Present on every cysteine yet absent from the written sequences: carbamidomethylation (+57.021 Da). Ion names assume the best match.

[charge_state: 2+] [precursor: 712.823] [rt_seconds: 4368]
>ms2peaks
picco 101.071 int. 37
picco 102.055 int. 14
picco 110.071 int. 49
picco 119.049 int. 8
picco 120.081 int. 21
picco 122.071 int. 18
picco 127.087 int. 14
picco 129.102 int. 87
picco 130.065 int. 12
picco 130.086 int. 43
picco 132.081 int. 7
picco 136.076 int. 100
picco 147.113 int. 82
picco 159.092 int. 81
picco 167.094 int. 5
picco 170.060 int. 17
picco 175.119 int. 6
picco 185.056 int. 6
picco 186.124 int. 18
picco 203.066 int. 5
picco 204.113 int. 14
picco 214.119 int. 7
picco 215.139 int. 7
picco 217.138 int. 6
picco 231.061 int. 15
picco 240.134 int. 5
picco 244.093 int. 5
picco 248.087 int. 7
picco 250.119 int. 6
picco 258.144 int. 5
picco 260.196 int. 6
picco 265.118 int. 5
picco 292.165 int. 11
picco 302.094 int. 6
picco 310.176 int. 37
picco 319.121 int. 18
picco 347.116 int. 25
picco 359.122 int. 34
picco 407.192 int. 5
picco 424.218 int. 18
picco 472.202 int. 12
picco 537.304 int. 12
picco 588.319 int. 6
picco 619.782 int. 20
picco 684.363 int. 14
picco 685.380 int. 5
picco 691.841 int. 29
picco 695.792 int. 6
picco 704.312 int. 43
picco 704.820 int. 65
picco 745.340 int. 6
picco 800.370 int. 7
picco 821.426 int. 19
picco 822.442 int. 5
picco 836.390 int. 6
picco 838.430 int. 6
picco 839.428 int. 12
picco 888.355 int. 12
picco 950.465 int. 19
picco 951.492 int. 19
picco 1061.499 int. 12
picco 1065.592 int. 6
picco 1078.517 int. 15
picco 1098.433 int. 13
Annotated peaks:
136.076  immonium Y
129.102  y1-H2O
147.113  y1
159.092  immonium W
704.820  p-NH3^2+ 13C
110.071  immonium H
130.086  y1-NH3
704.312  p-NH3^2+
101.071  immonium Q
310.176  y2
347.116  b2
120.081  immonium F
619.782  y9^2+
821.426  y6
950.465  y7
424.218  y3
319.121  a2
1078.517  y8
684.363  y5
102.055  immonium E
1098.433  b8-NH3
537.304  y4
888.355  b6
1061.499  y8-NH3
292.165  y2-H2O
407.192  y3-NH3
Interpretation: WCQEHFLNYK, very strong
Modifications: only the fixed ones
Share of listed intensity explained: 70%
Backbone bonds with an ion: 9 of 9
From protein: Probable ATP-dependent RNA helicase DHX35 (DHX35, Q9H5Z1)
Location: 564-573
Protein's organism: Homo sapiens
Measured neutral mass: 1423.631 Da
Order not fixed by the main ion series: none

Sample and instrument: Species of origin: Homo sapiens. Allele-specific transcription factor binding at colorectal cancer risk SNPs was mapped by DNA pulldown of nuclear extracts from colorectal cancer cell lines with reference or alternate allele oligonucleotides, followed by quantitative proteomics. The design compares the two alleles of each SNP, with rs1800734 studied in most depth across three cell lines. Sample conditions: strain: LoVo. The protein sample was treated with trypsin for digestion. Method used for fragmentation: HCD.